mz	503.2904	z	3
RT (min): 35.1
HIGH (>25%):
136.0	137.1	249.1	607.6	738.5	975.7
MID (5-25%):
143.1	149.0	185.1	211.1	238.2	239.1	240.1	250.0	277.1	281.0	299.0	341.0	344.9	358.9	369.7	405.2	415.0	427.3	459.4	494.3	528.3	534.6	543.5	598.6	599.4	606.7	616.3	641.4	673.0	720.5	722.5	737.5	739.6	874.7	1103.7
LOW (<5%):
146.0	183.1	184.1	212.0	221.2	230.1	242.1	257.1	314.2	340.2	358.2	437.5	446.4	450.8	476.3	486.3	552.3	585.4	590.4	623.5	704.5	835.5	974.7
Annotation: 185.1 (y1 +R[+10.0083]), 314.2 (y2 +E), 427.3 (y3 +L), 528.3 (y4 +T), 641.4 (y5 +L), 738.5 (y6 +P), 369.7 (y6^2+), 874.7 (y7 +K[+8.0142]), 975.7 (y8 +T), 1103.7 (y9 +Q), 552.3 (y9^2+), 673.0 (y11^2+ +IQ), 277.1 (b2 +YI), 405.2 (b3 +Q), 623.5 (y5-18), 720.5 (y6-18), 543.5 (y9-18^2+), 607.6 (y10-18^2+), 249.1 (a2), 616.3 (b5-18 or y10^2+), 136.0 (immonium Y), 739.6 (y6 iso1)
Top candidate: YIQQTK[+8.0142]PLTLER[+10.0083]
Reliability: 0.99
Calculated monoisotopic mass: 1506.8525 Da; Explained intensity: 61%; Bond coverage: 11 of 11; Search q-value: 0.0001; Protein: Cleavage and polyadenylation specificity factor subunit 5 (NUDT21, O43809); Protein positions: 24-35; Organism: Homo sapiens

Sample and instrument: The specimen is from Homo sapiens. Experimental condition: strain: HEK293 Flp-In T-REx; material: whole cell lysate; medium: SILAC DMEM high glucose with 10% dialyzed FBS; time: 72 h after siRNA transfection; silac mix: TRABD siRNA versus non-targeting siRNA. Protease used: trypsin. Data were collected with HCD fragmentation on Orbitrap Ascend. Fragments were measured at unit resolution, so match them within 0.5 m/z.